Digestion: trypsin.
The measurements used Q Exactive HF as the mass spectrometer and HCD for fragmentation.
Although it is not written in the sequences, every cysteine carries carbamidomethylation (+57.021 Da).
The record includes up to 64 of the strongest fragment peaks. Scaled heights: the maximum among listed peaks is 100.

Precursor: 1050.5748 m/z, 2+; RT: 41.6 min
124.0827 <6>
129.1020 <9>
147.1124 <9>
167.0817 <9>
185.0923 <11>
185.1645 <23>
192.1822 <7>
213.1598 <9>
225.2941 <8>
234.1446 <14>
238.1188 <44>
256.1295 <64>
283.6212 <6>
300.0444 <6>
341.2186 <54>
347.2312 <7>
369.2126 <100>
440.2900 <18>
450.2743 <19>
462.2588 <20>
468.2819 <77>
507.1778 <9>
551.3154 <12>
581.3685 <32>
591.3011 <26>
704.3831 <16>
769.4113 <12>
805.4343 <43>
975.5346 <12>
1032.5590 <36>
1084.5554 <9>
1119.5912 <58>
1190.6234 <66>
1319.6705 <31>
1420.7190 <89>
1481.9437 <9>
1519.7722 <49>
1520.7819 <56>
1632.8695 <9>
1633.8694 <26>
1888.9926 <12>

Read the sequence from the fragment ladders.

From precursor m/z 1050.5748 and charge 2+, the neutral mass comes to 2099.135 Da.

y fragments, read from the C-terminus, starting with one water and one proton (19.018):
y1 147.1124: +128.0946 = K
y2 234.1446: +87.0322 = S
y3 347.2312: +113.0866 = L/I
y4 462.2588: +115.0276 = D
y5 591.3011: +129.0423 = E
y6 704.3831: +113.0820 = L/I
y7 805.4343: +101.0512 = T
y9 975.5346: +170.1003 = a gap (could be A + V, or G + L/I, in either order)
y10 1032.5590: +57.0244 = G
y11 1119.5912: +87.0322 = S
y12 1190.6234: +71.0322 = A
y13 1319.6705: +129.0471 = E
y14 1420.7190: +101.0485 = T
y15 1519.7722: +99.0532 = V
y16 1632.8695: +113.0973 = L/I
Intact peptide (MH+) less the final y ion: 467.27 = residues not identified by this step

Stepping through the b ions from the N-terminus, beginning from a proton (1.007):
b2 213.1598: +212.1525 = a gap (could be L/I + V, in either order)
b(n) 468.2819: +255.1221 = residues not identified by this step
b(n) 581.3685: +113.0866 = L/I

Partial sequence: <212.1525><255.1221>LVTEASG<170.1003>TLEDLSK. Leu and Ile weigh the same, so both are written L.

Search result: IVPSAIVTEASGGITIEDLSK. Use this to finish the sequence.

IV accounts for the 212.1525 gap (calc. 212.152).
PSA accounts for the 255.1221 gap (calc. 255.122).
GI accounts for the 170.1003 gap (calc. 170.106).
Whole peptide: calculated 2099.136 Da, measured 2099.135.

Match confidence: near certain, 99%
Assigned peaks: 147.11: y1, 234.14: y2, 347.23: y3, 462.26: y4, 591.30: y5, 704.38: y6, 805.43: y7, 975.53: y9, 1032.56: y10, 1119.59: y11, 1190.62: y12, 1319.67: y13, 1420.72: y14, 1519.77: y15, 1632.87: y16, 213.16: b2, 468.28: b5, 581.37: b6, 129.10: y1-H2O, 450.27: b5-H2O, 185.16: a2, 440.29: a5, 167.08: internal PS-H2O, 185.09: internal PS, 238.12: internal PSA-H2O, 256.13: internal PSA, 369.21: internal PSAI, 1520.78: y15 13C